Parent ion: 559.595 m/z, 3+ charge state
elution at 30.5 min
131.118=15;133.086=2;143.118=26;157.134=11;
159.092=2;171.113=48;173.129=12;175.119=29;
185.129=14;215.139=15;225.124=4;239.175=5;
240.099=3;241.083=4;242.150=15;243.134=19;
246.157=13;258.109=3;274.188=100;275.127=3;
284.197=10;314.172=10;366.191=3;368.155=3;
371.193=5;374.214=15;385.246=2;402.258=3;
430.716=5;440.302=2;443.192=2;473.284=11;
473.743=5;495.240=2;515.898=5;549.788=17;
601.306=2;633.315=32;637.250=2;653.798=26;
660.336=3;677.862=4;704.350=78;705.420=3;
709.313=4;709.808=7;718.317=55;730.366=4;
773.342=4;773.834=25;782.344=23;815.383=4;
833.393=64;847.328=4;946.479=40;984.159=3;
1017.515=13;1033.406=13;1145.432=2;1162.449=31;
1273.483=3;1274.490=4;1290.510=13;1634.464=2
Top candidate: IQEWMEERGEDVR
Confidence: 0.99
Lower-ranked matches: nothing close
Mods: none; Chemical formula: C70H109N21O25S; Theoretical neutral mass: 1675.7624 Da; Intensity explained: 34%; Cleavages seen: 8 of 12; From protein: Isoaspartyl peptidase/L-asparaginase (sll0422, P74383); Location: 141-153; Organism: Synechocystis sp.; Residues whose order the peaks leave open: W4-M5, R8-D11
Peak assignments:
mz,ion
159.092,immonium W
175.119,y1
225.124,b2-NH3
242.150,b2
274.188,y2
366.191,y6(2+)
371.193,b3
430.716,y7(2+)
495.240,y8(2+)
653.798,y10(2+)
709.313,y11-H2O(2+)
709.808,y11-NH3(2+)
718.317,y11(2+)
773.342,y12-H2O(2+)
773.834,y12-NH3(2+)
782.344,y12(2+)
Likely co-fragmented peptide: VALEAC[Carbamidomethyl]VQAR/2 at m/z 558.79, with b2 171.113, y2 246.157, b3 284.197, y3 374.214, y4 473.284, y5 633.315, y6 704.350, y7 833.393, y8 946.479, y9 1017.515

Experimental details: Species of origin: Synechocystis sp. PCC 6803 substr. GT-I. The digesting enzyme was trypsin. Acquired on Q Exactive HF with HCD.